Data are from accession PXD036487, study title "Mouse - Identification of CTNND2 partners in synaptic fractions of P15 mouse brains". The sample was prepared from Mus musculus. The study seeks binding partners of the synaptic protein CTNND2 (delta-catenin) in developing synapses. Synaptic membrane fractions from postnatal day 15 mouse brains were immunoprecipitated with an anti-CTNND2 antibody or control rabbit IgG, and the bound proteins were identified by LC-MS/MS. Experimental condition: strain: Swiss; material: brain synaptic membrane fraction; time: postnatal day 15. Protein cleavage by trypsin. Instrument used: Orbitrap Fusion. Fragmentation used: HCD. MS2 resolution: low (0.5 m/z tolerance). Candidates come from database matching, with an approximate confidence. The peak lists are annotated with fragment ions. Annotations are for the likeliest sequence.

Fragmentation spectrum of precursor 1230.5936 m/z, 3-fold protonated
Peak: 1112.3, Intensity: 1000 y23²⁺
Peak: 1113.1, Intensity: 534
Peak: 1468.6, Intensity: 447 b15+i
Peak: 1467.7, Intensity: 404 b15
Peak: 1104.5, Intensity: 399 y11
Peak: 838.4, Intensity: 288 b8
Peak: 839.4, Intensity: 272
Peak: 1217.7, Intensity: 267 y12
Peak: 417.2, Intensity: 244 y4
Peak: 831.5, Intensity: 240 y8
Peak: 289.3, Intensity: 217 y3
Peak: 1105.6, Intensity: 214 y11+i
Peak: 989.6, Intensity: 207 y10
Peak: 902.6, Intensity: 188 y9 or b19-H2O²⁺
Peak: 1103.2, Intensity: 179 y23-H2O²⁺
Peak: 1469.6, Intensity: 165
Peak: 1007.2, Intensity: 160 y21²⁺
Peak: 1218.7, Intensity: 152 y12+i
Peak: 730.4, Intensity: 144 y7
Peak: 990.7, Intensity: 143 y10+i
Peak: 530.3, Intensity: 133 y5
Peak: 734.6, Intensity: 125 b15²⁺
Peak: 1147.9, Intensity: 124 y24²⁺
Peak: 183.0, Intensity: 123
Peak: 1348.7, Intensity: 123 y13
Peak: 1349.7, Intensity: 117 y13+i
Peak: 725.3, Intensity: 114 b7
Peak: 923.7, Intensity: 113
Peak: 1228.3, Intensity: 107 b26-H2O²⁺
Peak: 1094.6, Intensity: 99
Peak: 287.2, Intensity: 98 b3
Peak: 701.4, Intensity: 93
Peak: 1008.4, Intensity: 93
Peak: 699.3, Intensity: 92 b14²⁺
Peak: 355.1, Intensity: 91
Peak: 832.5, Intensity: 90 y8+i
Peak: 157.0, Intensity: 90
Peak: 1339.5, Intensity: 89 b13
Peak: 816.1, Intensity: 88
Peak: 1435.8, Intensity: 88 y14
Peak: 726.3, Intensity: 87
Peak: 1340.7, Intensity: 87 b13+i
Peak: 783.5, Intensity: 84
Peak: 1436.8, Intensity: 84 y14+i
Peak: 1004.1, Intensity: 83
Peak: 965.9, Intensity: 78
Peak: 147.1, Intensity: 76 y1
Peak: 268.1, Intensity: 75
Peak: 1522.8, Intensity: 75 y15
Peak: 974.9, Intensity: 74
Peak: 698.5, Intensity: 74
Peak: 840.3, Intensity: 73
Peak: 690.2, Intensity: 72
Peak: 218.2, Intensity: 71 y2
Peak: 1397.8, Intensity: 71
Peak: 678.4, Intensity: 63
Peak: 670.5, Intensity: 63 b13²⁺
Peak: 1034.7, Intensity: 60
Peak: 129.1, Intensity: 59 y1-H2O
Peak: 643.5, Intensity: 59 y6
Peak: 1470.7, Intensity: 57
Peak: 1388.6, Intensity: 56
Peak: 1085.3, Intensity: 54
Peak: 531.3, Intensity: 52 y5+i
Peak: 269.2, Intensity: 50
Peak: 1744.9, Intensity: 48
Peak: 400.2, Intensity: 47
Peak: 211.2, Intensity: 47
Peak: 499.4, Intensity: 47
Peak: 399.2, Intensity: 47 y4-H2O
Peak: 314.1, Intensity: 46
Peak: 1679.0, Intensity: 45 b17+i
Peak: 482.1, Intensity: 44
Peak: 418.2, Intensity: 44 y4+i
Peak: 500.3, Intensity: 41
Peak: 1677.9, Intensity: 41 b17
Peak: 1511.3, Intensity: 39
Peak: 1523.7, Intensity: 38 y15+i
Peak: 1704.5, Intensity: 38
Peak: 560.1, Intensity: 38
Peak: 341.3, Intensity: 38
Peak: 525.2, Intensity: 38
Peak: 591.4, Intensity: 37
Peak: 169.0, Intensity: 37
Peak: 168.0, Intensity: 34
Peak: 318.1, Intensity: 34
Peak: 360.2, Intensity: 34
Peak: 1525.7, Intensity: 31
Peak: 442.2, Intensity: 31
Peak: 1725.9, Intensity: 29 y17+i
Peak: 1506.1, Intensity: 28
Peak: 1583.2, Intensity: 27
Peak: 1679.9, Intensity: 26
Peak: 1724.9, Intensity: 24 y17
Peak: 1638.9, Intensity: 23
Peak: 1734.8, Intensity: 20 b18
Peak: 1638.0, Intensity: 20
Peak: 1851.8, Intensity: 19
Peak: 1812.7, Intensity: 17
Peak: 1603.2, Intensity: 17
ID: ASQLSTHLPTCAEGAPIGSGSSDSSMLDSATSLIQAAK (0.99)
PTMs: none
Formula: C152H253N43O59S2
Calculated mass: 3688.7560 Da
Explained intensity: 65%
Bond coverage: 23 of 37
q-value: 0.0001